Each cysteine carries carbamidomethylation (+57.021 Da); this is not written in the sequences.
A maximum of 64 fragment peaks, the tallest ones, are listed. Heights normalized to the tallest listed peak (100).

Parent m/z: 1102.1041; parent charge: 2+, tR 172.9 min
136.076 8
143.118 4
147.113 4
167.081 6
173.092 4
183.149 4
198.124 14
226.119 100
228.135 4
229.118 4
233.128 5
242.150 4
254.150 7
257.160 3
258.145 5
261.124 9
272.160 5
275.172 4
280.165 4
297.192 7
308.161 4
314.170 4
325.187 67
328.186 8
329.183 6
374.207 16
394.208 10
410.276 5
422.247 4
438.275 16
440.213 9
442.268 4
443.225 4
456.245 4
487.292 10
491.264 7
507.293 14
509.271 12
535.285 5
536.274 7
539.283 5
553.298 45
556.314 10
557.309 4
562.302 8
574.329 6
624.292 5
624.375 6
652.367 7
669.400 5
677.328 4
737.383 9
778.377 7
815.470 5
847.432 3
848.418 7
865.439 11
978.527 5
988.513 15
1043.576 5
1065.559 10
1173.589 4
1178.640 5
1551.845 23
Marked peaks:
* 136.076 = immonium Y
* 147.113 = y1
* 198.124 = a2
* 226.119 = b2
* 228.135 = int QV
* 229.118 = int LD
* 233.128 = int PY-CO
* 242.150 = int IQ
* 257.160 = y2-H2O
* 258.145 = y2-NH3
* 261.124 = int PY
* 275.172 = y2
* 297.192 = a3
* 308.161 = b3-NH3
* 325.187 = b3
* 328.186 = int VLD
* 329.183 = int SIQ
* 374.207 = int PYL
* 410.276 = a4
* 438.275 = b4
* 442.268 = int LSIQ
* 456.245 = int QVLD
* 487.292 = int PYLL
* 491.264 = y4-H2O
* 509.271 = y4
* 535.285 = b5-H2O
* 536.274 = b5-NH3
* 553.298 = b5
* 624.375 = a6
* 652.367 = b6
* 737.383 = y6
* 847.432 = y7-H2O
* 848.418 = y7-NH3
* 865.439 = y7
* 978.527 = y8
* 1065.559 = y9
* 1178.640 = y10
* 1551.845 = y13
Best hit: PQVLDVPYLLSIQLDSFQK, probability 0.99
Mods: none
Formula: C103H163N23O30
Precursor mass error: +0.0 ppm
Explained intensity: 75%
Precursor neutral mass: 2202.194 Da

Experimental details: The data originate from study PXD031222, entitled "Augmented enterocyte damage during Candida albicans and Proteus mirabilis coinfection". Species listed for the study: Candida albicans and Proteus mirabilis HI4320. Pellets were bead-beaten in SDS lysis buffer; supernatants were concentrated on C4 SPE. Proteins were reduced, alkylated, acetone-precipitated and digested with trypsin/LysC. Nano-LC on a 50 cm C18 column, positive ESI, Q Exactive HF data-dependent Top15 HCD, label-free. Conditions of this sample: strain: HI4320; medium: KBM cell culture medium; treatment: none (unconditioned medium); time: 5 h. enzyme=trypsin. Spectra were acquired on Q Exactive HF.